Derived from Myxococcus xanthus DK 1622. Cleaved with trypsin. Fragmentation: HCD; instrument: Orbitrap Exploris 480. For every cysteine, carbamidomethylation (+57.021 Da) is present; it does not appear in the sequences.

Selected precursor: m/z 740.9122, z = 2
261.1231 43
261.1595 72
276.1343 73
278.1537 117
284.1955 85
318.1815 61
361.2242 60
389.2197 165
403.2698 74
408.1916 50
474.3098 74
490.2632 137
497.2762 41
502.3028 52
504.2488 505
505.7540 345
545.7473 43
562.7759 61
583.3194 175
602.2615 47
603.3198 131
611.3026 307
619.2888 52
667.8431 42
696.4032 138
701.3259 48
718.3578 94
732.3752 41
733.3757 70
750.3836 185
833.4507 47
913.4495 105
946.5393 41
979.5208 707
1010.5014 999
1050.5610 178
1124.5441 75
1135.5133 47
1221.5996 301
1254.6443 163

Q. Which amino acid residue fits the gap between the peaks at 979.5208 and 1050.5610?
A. The gap amounts to 71.0402; the matching residue is alanine (A) at residue mass 71.0371.

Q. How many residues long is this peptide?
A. Residue count: 14.

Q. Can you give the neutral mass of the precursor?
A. 1479.810 Da, found by subtracting 1.00728 from the m/z and multiplying the difference by 2.

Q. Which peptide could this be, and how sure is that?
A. ILGFAPADLPPVDR
Conf.: confident, 99%

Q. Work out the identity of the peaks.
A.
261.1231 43 unassigned
261.1595 72 unassigned
276.1343 73 internal GFA
278.1537 117 unassigned
284.1955 85 b3
318.1815 61 internal LGF
361.2242 60 unassigned
389.2197 165 internal LGFA
403.2698 74 unassigned
408.1916 50 unassigned
474.3098 74 a5
490.2632 137 y9++
497.2762 41 unassigned
502.3028 52 b5
504.2488 505 unassigned
505.7540 345 unassigned
545.7473 43 unassigned
562.7759 61 unassigned
583.3194 175 y5
602.2615 47 unassigned
603.3198 131 unassigned
611.3026 307 unassigned
619.2888 52 unassigned
667.8431 42 unassigned
696.4032 138 y6
701.3259 48 unassigned
718.3578 94 unassigned
732.3752 41 unassigned
733.3757 70 unassigned
750.3836 185 unassigned
833.4507 47 unassigned
913.4495 105 unassigned
946.5393 41 unassigned
979.5208 707 y9
1010.5014 999 unassigned
1050.5610 178 y10
1124.5441 75 unassigned
1135.5133 47 unassigned
1221.5996 301 unassigned
1254.6443 163 y12
Another precursor seems to contribute: FLPNPYFVPEMK, 2+, precursor 741.38. Ions: b2 261.1595, y2 278.1537, y4 504.2488, y5 603.3198, b6 732.3752, y6 750.3836, y7 913.4495, y8 1010.5014, y9 1124.5441, y10 1221.5996